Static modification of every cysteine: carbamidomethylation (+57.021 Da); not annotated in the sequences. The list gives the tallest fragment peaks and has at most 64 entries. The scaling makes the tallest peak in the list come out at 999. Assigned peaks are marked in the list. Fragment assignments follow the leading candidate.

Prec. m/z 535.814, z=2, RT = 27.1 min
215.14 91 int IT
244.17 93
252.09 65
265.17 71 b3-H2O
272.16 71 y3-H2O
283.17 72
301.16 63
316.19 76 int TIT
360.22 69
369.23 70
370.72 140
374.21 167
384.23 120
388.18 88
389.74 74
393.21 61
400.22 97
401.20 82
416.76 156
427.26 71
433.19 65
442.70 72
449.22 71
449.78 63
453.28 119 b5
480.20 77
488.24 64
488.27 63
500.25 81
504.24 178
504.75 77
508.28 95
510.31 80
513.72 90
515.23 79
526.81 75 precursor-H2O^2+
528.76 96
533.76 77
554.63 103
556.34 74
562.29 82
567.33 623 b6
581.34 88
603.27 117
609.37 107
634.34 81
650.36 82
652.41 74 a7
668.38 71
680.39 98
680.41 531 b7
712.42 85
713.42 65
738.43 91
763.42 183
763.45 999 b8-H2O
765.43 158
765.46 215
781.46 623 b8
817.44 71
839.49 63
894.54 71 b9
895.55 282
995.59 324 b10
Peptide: GPKAVNITITG, 99%
PTMs: none | Theoretical neutral mass: 1069.6132 Da | Bond coverage: 6 of 10 | Source protein: Cold-shock family protein (BruAb1_1506, Q57C00) | Residues: 61-71 | Species: Brucella abortus

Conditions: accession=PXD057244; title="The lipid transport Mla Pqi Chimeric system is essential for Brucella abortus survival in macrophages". The material is from Brucella abortus. The sample: material: cell lysate; extract: Strep-tag affinity pull-down of MpcA (MagStrep XT beads). Digestion was done with trypsin. Spectra were acquired on timsTOF Pro.